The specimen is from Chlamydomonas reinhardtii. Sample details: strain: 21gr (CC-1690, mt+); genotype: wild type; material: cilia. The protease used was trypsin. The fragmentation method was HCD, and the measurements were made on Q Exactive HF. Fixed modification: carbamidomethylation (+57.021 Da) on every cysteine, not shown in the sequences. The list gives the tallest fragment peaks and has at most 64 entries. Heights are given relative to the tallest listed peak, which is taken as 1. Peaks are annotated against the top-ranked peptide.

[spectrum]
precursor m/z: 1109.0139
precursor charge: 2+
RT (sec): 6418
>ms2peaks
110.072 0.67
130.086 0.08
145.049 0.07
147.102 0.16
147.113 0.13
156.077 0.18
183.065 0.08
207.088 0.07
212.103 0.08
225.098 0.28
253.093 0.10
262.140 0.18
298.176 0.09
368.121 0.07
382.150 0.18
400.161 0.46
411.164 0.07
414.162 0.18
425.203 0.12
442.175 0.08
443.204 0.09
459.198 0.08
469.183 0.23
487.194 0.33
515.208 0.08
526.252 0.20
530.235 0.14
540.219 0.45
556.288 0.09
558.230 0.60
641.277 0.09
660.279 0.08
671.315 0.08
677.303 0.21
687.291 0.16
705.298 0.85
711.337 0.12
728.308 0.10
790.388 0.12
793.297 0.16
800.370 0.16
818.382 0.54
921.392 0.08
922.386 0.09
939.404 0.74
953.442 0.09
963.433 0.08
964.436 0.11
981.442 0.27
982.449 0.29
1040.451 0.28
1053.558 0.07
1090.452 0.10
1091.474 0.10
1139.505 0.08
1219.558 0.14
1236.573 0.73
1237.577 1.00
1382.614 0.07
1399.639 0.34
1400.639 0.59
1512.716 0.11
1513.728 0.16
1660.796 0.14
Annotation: 110.072 H immonium, 130.086 y1-NH3+, 147.113 y1+, 207.088 int(HS-H2O), 212.103 int(PN), 225.098 int(HS), 253.093 int(DH), 262.140 y2+, 298.176 int(PVT), 382.150 b3-H2O+, 400.161 b3+, 411.164 int(DHSA), 414.162 int(PNSD), 425.203 y3+, 443.204 int(HSAF), 459.198 a4+, 469.183 b4-H2O+, 487.194 b4+, 515.208 int(PNSDT), 526.252 y4+, 530.235 a5+, 540.219 b5-H2O+, 558.230 b5+, 641.277 y5+, 677.303 a6+, 687.291 b6-H2O+, 705.298 b6+, 728.308 y6+, 790.388 a7+, 800.370 b7-H2O+, 818.382 b7+, 921.392 y8-H2O+, 922.386 y8-NH3+, 939.404 y8+, 963.433 b8-H2O+, 981.442 b8+, 982.449 b8+ isotope, 1040.451 y9+, 1236.573 y11+, 1237.577 y11+ isotope, 1382.614 y12-NH3+, 1399.639 y12+, 1512.716 y13+, 1513.728 y13+ isotope
Likeliest peptide: FDHSAFIYPVTPNSDTYDK
Est. probability: 99%
Mass error: +3.2 ppm; Explained intensity: 81%; Bond coverage: 14 of 18; Order taken from the database: F1-H3, P9-V10, P12-N13